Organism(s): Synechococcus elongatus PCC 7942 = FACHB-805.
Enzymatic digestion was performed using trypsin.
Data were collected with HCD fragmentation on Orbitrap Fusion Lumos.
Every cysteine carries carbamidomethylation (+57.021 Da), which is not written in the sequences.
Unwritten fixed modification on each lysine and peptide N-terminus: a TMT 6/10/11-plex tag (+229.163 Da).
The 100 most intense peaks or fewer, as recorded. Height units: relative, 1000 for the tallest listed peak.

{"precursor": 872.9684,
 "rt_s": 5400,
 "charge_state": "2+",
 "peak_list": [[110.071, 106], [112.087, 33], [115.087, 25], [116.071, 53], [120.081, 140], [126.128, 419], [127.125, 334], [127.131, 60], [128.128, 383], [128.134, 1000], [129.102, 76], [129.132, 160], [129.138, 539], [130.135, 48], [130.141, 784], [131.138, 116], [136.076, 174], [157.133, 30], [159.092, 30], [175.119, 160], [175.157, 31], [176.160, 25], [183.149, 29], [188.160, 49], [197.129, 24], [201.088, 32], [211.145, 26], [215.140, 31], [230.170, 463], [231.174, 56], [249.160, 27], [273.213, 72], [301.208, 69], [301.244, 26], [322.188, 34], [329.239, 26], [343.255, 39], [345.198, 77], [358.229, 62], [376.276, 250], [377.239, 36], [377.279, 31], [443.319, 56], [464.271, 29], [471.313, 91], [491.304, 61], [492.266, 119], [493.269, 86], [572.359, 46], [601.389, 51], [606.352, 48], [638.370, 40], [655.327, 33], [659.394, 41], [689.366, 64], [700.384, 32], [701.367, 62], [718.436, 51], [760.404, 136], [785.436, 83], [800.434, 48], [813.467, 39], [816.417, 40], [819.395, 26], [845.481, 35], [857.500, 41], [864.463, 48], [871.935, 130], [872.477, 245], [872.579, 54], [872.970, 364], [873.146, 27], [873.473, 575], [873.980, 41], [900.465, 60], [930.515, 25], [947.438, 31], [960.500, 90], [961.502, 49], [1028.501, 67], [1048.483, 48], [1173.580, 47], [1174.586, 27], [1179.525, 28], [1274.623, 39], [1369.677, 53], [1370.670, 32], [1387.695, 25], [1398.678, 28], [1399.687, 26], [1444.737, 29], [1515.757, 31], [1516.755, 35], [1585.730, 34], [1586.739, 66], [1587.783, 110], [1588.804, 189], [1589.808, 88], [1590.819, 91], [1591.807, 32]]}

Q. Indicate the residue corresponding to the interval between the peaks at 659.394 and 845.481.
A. Gap: 186.087 | Match: tryptophan (W) | Residue mass: 186.079

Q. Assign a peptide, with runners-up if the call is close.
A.
  AGLTSWDFFDK	99%

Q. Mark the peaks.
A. imm(F) 120.081, reporter ion 126.128, reporter ion 127.125, reporter ion 127.131, reporter ion 128.128, reporter ion 128.134, reporter ion 129.132, reporter ion 129.138, reporter ion 130.135, reporter ion 130.141, reporter ion 131.138, imm(W) 159.092, whole tag 230.170, whole tag M+1 231.174, a1+ 273.213, b1+ 301.208, b2+ 358.229, y1+ 376.276, y1+ M+1 377.279, a3+ 443.319, b3+ 471.313, y2+ 491.304, b4+ 572.359, y3+ 638.370, b5+ 659.394, y4+ 785.436, b6+ 845.481, precursor-NH3++ 864.463, precursor++ 872.970, precursor++ M+1 873.473, precursor++ M+2 873.980, y5+ 900.465, b7+ 960.500, b7+ M+1 961.502, y7+ 1173.580, y7+ M+1 1174.586, y8+ 1274.623, b10+ 1369.677, b10+ M+1 1370.670, y9+ 1387.695, y10+ 1444.737

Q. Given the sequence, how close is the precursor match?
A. The calculated m/z is 872.9692, so the error is -0.9 ppm.